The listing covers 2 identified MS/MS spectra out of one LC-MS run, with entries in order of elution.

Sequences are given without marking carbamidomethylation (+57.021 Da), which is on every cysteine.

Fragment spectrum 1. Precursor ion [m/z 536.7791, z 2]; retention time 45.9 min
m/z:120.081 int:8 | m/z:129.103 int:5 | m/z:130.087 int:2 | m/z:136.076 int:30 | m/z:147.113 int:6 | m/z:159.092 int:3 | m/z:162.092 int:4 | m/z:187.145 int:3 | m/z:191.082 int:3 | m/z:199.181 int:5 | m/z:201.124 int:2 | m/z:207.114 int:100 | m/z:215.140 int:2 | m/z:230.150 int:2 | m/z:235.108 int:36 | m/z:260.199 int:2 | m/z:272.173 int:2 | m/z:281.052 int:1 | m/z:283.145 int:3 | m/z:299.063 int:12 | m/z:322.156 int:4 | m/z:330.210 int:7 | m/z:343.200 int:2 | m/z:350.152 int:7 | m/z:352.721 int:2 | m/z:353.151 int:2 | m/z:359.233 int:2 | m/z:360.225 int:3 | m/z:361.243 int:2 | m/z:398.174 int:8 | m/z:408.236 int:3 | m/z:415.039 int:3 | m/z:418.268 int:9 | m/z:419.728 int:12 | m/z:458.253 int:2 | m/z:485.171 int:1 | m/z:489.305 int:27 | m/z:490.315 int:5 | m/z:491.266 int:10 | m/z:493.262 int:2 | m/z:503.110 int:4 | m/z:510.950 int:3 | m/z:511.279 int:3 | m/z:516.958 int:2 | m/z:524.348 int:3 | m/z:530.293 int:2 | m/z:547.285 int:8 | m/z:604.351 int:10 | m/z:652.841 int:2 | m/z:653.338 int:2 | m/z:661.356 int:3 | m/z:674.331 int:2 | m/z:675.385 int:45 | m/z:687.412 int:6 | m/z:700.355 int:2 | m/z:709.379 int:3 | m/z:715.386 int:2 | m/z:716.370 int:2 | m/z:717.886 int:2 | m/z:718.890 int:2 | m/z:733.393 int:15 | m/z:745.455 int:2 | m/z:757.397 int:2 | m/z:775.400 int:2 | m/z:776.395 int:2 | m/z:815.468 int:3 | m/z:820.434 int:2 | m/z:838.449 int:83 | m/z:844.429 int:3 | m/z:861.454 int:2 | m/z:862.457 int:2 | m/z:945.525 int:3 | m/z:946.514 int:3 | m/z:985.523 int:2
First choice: SFYWAGTIK (high)
Ion assignments:
| m/z | ion |
|---|---|
| 207.114 | a2 |
| 838.449 | y7 |
| 675.385 | y6 |
| 235.108 | b2 |
| 136.076 | imm. Y |
| 489.305 | y5 |
| 419.728 | y7^2 |
| 418.268 | y4 |
| 120.081 | imm. F |
| 398.174 | b3 |
| 350.152 | int(YW) |
| 147.113 | y1 |
| 129.103 | y1-H2O |
| 322.156 | int(YW-CO) |
| 187.145 | int(TI-CO) |
| 159.092 | imm. W |
| 493.262 | y8^2 |
| 130.087 | y1-NH3 |
| 820.434 | y7-H2O |
| 215.140 | int(TI) |
| 361.243 | y3 |
| 343.200 | int(AGTI) |
| 985.523 | y8 |
| 201.124 | y4-NH3^2 |
| 260.199 | y2 |

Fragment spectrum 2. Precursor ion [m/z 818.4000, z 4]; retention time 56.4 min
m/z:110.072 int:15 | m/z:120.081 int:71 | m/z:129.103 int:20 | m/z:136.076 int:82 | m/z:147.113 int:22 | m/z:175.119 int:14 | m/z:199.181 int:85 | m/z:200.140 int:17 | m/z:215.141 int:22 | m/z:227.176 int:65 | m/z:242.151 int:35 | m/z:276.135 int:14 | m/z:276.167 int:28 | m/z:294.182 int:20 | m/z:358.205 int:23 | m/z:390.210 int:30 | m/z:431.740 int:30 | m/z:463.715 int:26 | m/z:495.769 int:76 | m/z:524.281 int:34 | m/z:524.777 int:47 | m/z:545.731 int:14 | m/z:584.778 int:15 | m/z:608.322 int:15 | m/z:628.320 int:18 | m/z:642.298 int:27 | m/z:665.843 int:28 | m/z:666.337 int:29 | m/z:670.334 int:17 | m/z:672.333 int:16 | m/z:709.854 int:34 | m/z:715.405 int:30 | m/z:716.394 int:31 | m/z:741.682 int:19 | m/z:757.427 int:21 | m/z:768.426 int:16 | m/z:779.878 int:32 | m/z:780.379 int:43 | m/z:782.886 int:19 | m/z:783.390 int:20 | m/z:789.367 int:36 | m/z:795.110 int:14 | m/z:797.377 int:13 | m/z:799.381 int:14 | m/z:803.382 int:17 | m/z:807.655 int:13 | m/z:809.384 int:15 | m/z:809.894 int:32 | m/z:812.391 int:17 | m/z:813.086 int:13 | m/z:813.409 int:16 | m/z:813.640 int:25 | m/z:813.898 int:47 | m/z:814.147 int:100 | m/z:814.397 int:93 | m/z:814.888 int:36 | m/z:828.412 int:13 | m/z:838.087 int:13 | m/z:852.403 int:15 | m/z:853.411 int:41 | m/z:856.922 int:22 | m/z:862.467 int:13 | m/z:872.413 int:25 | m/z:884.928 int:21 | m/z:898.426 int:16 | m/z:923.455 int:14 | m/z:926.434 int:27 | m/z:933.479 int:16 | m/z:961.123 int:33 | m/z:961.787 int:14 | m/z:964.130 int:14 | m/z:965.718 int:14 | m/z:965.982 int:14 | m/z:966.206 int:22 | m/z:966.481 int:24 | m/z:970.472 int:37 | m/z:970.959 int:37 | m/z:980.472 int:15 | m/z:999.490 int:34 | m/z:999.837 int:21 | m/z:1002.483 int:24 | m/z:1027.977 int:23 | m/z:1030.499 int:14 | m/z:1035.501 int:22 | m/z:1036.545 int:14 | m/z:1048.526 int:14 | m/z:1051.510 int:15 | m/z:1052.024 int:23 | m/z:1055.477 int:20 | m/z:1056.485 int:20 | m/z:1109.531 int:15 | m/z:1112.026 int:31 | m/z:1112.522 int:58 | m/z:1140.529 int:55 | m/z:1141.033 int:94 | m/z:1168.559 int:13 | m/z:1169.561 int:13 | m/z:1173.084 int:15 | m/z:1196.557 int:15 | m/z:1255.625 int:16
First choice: PQRPVHFQGPADSFFGYAVLEHFHDNTR selected as M+1 (fairly high)
Ion assignments:
| m/z | ion |
|---|---|
| 814.147 | parent-NH3^4 isotope |
| 1141.033 | y20^2 isotope |
| 814.397 | parent-NH3^4 2nd isotope |
| 136.076 | imm. Y |
| 495.769 | b8^2 |
| 120.081 | imm. F |
| 1112.522 | y19^2 isotope |
| 1140.529 | y20^2 |
| 813.898 | parent-NH3^4 |
| 780.379 | y13^2 isotope |
| 853.411 | y14^2 |
| 970.472 | y16^2 |
| 789.367 | y6 |
| 524.281 | b9^2 |
| 779.878 | y13^2 |
| 1112.026 | y19^2 |
| 390.210 | y3 |
| 431.740 | b7^2 |
| 715.405 | b6 |
| 666.337 | int(PVHFQG) |
| 276.167 | y2 |
| 665.843 | b12^2 |
| 926.434 | y7 |
| 642.298 | y5 |
| 463.715 | y7^2 |
| 813.640 | parent-H2O^4 |
| 966.481 | b17^2 |
| 358.205 | b6^2 |
| 1027.977 | y17^2 |
| 884.928 | b16^2 |
| 1056.485 | y8 isotope |
| 1055.477 | y8 |
| 783.390 | b14^2 isotope |
| 741.682 | y19^3 |
| 782.886 | b14^2 |
| 803.382 | y21^3 |
| 1051.510 | b19^2 |
| 110.072 | imm. H |
| 608.322 | b11^2 |
| 852.403 | y22^3 |
| 584.778 | y9^2 |
| 175.119 | y1 |
| 1169.561 | y9 isotope |
| 1168.559 | y9 |
| 862.467 | b7 |

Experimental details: The sample derives from Homo sapiens. Ion dissociation was performed by HCD.